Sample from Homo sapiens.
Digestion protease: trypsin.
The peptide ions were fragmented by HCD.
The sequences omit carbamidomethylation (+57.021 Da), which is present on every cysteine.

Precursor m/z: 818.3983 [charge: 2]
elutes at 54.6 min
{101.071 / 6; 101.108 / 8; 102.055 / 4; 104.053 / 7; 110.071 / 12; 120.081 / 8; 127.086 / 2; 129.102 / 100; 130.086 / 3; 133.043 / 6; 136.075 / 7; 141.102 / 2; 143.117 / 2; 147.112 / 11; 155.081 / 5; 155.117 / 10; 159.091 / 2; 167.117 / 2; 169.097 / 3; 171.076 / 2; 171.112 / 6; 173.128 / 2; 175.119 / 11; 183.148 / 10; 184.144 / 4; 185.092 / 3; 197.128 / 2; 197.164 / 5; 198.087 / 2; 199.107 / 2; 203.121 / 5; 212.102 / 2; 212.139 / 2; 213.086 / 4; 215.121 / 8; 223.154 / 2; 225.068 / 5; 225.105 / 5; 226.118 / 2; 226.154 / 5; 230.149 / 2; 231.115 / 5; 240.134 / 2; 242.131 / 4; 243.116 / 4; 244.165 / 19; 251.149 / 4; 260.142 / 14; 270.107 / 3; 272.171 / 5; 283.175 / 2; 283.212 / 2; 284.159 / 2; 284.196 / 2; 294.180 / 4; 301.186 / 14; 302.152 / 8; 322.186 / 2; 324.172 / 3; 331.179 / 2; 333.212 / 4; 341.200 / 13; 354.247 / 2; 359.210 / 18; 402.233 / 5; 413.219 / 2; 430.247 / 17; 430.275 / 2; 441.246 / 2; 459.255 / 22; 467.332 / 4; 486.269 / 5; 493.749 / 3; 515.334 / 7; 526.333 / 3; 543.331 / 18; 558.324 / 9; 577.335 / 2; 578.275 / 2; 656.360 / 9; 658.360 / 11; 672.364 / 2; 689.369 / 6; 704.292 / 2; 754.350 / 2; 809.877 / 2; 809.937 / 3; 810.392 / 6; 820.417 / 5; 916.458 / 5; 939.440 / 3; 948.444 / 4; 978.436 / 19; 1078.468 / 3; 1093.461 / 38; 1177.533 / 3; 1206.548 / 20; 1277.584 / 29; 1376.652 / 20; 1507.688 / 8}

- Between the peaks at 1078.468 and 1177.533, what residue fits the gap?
  gap=99.065; residue=valine (V); residue mass=99.068

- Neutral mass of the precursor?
  1634.782 Da, which is the difference m/z − 1.00728 multiplied by 2.

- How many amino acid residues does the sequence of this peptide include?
  It contains 15 residues.

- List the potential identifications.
  KMVAIDCEMVGTGPK 99%

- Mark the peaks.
  101.108  a(1)
102.055  Imm-E
104.053  Imm-M
127.086  int(GP-28)
129.102  y(1)-18
130.086  y(1)-17
133.043  Imm-C(cam)
143.117  int(VA-28)
147.112  y(1)
155.081  int(GP)
171.112  int(VA)
203.121  int(MV-28)
226.154  y(2)-18
231.115  int(MV)
242.131  b(2)-18
243.116  b(2)-17
244.165  y(2)
260.142  b(2)
283.175  y(3)-18
284.159  y(3)-17
284.196  int(VAI)
301.186  y(3)
302.152  int(MVA)
341.200  b(3)-18
359.210  b(3)
402.233  y(4)
413.219  b(4)-17
430.247  b(4)
441.246  y(5)-18
459.255  y(5)
515.334  a(5)
543.331  b(5)
558.324  y(6)
658.360  b(6)
689.369  y(7)
754.350  y(14)^2+
809.877  parent-17^2+
978.436  y(9)
1078.468  b(9)
1093.461  y(10)
1177.533  b(10)
1206.548  y(11)
1277.584  y(12)
1376.652  y(13)
1507.688  y(14)